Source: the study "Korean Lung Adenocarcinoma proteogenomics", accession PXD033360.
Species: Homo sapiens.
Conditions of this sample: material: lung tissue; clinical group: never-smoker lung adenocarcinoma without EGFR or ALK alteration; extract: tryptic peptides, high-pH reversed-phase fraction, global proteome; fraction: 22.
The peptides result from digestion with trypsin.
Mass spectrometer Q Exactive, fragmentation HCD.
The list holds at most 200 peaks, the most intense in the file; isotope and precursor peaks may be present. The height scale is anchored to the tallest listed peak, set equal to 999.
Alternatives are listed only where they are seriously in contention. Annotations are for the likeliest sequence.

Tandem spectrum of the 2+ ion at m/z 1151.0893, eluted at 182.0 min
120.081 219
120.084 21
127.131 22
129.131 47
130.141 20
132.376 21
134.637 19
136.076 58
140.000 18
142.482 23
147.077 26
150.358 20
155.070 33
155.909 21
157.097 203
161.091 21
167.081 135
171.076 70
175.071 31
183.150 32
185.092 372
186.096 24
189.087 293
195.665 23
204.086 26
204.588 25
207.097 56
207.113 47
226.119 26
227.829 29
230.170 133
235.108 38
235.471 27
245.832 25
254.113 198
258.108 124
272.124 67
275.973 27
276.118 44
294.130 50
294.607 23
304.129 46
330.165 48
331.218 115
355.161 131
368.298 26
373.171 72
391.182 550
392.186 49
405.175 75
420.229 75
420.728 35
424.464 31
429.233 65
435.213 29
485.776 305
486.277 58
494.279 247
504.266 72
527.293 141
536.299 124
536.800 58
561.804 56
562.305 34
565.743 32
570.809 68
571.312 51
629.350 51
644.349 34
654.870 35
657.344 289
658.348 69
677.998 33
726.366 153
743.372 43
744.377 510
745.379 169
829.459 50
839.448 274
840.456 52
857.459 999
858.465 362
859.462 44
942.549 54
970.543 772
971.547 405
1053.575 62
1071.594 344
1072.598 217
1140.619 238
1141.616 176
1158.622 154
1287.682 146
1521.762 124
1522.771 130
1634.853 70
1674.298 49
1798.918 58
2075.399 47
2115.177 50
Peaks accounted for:
207.097	y2 +ST
294.130	y3 +S
391.182	y4 +P
504.266	y5 +L
331.218	b1 +[TMT6plex]-T
494.279	b2 +Y
657.344	b3 +Y
744.377	b4 +S
857.459	b5 +L
970.543	b6 +I
1071.594	b7 +T
1158.622	b8 +S
1521.762	b11 +FSE
1634.853	b12 +L
189.087	y2-18
276.118	y3-18
373.171	y4-18
726.366	b4-18
839.448	b5-18
1053.575	b7-18
1140.619	b8-18
1287.682	b9-18
629.350	a3
829.459	a5
942.549	a6
147.077	internal-SS-28
157.097	internal-PS-28
167.081	internal-PS-18
175.071	internal-SS
185.092	internal-PS
207.113	internal-SF-28
235.108	internal-SF
254.113	internal-PSS-18
272.124	internal-PSS
330.165	internal-SEL
120.081	imm F
136.076	imm Y
230.170	tag ion
127.131	reporter
129.131	reporter
130.141	reporter
186.096	internal-PS+i
392.186	y4+i
658.348	b3+i
745.379	b4+i
840.456	b5-18+i
858.465	b5+i
859.462	b5+2i
971.547	b6+i
1072.598	b7+i
1141.616	b8-18+i
1522.771	b11+i
Best candidate: [TMT6plex]-TYYSLITSFSELYLPSST (99%)
Error: -1.1 ppm | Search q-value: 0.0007 | Observed mass: 2300.164 Da